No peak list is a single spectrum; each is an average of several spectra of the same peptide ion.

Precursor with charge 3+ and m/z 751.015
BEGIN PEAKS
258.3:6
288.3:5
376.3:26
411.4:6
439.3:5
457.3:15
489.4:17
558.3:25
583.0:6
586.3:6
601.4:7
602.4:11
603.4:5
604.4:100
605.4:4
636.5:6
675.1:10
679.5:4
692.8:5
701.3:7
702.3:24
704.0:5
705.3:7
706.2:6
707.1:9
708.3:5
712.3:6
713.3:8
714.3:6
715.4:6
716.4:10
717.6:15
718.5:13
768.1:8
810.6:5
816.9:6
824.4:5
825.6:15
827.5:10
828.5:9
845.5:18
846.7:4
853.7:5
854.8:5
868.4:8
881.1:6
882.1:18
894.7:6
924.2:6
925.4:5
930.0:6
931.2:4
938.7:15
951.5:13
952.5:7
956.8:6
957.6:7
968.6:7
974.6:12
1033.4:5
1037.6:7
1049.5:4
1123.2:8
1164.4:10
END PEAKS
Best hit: QFVS[Phospho]INT[Phospho]VDIENEILTQK, 99%
Modified residues: phosphorylation on S4 and phosphorylation on T7
Chemical formula: C92H153N23O38P2
Backbone bonds with an ion: 7 of 17
Order not fixed by the main ion series: Q1-V8, N12-E13, T16-K18
Assignments:
BEGIN PEAKS
258.3:6 <?>
288.3:5 <?>
376.3:26 <y3+>
411.4:6 <?>
439.3:5 <?>
457.3:15 <?>
489.4:17 <y4+>
558.3:25 <?>
583.0:6 <?>
586.3:6 <?>
601.4:7 <?>
602.4:11 <y5+>
603.4:5 <y5+ isotope>
604.4:100 <?>
605.4:4 <?>
636.5:6 <?>
675.1:10 <?>
679.5:4 <?>
692.8:5 <?>
701.3:7 <?>
702.3:24 <?>
704.0:5 <?>
705.3:7 <?>
706.2:6 <?>
707.1:9 <?>
708.3:5 <?>
712.3:6 <?>
713.3:8 <?>
714.3:6 <?>
715.4:6 <?>
716.4:10 <?>
717.6:15 <?>
718.5:13 <?>
768.1:8 <?>
810.6:5 <?>
816.9:6 <?>
824.4:5 <?>
825.6:15 <b13++>
827.5:10 <y7-H2O+>
828.5:9 <?>
845.5:18 <y7+>
846.7:4 <y7+ isotope>
853.7:5 <?>
854.8:5 <?>
868.4:8 <?>
881.1:6 <?>
882.1:18 <b14++>
894.7:6 <?>
924.2:6 <?>
925.4:5 <?>
930.0:6 <?>
931.2:4 <?>
938.7:15 <b15++>
951.5:13 <b8-H3PO4+>
952.5:7 <b8-H3PO4+ isotope>
956.8:6 <?>
957.6:7 <?>
968.6:7 <?>
974.6:12 <y8+>
1033.4:5 <?>
1037.6:7 <?>
1049.5:4 <b8+>
1123.2:8 <?>
1164.4:10 <b9+>
END PEAKS

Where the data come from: The sample under study is from Plasmodium falciparum. Fragmentation was done with CID. Expect fragment mass errors of up to 0.5 m/z.